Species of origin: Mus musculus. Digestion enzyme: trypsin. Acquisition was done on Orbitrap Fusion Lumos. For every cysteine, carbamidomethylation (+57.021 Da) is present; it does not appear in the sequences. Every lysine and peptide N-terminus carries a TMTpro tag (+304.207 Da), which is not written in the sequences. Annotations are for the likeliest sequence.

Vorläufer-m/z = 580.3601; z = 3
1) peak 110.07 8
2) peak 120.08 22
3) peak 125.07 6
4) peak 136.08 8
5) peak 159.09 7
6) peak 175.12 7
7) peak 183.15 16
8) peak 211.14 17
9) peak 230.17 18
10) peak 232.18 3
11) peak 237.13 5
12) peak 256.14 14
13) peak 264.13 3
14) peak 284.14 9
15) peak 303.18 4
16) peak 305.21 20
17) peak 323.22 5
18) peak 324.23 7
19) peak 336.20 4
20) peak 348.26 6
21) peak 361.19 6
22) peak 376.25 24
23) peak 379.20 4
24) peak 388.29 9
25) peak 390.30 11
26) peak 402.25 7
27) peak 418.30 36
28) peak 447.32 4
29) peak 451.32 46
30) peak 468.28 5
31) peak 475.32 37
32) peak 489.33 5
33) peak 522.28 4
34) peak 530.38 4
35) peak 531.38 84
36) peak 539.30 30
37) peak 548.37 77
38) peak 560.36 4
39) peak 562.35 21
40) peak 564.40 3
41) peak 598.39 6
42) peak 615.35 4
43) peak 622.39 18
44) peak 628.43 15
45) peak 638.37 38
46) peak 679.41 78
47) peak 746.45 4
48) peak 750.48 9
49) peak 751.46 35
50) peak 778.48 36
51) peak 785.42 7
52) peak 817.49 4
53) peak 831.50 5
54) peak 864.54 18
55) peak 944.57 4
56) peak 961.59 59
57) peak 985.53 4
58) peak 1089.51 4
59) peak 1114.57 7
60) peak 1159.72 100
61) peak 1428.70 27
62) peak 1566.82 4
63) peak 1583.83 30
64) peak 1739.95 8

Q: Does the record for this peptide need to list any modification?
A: None to report.

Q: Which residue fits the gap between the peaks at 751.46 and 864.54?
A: Delta = 113.08; match: leucine or isoleucine (L/I) (residue mass 113.08).

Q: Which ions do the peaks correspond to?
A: H immonium 110.07; F immonium 120.08; y1 175.12; y2 303.18; intact tag 305.21; int(PLI) 324.23; int(VHV) 336.20; a1 348.26; b1 376.25; y3 402.25; a2 447.32; b2 475.32; y4-NH3 522.28; y4 539.30; int(PLIVH) 560.36; b3 622.39; y5 638.37; b4 679.41; a5 750.48; y6 751.46; b5 778.48; y7 864.54; y8-NH3 944.57; y8 961.59

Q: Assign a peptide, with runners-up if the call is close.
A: AVFGVPLIVHVQR
Reliability: near certain
Alternatives: none

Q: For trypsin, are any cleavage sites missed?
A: Zero missed sites.

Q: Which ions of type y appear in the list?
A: y1, y2, y3, y4, y5, y6, y7 and y8.